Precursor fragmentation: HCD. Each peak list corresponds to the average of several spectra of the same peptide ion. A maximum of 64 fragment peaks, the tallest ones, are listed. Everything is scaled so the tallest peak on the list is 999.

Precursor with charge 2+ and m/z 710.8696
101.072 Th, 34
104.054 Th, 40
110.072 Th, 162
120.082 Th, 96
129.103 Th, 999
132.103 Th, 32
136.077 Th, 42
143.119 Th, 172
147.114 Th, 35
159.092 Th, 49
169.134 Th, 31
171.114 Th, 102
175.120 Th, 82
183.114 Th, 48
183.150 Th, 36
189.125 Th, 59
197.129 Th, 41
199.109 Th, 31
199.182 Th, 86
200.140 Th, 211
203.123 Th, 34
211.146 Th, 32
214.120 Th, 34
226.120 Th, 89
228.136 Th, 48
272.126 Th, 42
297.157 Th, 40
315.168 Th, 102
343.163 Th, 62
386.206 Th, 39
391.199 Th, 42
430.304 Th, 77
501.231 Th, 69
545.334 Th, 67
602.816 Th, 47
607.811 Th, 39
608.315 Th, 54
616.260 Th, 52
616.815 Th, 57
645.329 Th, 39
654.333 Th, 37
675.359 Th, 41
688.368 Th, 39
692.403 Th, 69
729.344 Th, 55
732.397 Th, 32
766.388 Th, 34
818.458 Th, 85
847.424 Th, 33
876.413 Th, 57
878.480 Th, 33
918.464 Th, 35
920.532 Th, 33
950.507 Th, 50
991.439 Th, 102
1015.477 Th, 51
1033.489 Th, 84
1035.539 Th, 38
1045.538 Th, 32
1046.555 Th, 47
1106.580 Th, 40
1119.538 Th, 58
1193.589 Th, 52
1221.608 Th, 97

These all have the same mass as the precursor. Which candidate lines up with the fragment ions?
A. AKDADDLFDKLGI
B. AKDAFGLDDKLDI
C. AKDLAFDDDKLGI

Candidate A. b and y ion matches: 20 for A, 9 for B and 14 for C.

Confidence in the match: 0.99
Interpreted peaks: 120.082: imm(F), 132.103: y1, 171.114: y2-H2O, 183.114: b2-NH3, 189.125: y2, 200.140: b2, 297.157: b3-H2O, 315.168: b3, 386.206: b4, 391.199: internal-FDK, 430.304: y4, 501.231: b5, 545.334: y5, 607.811: b11-H2O^2, 608.315: b11-H2O^2 iso1, 616.260: b6, 616.815: b11^2, 645.329: b12^2, 675.359: y12^2, 692.403: y6, 729.344: b7, 876.413: b8, 991.439: b9, 1035.539: y9, 1106.580: y10, 1119.538: b10, 1221.608: y11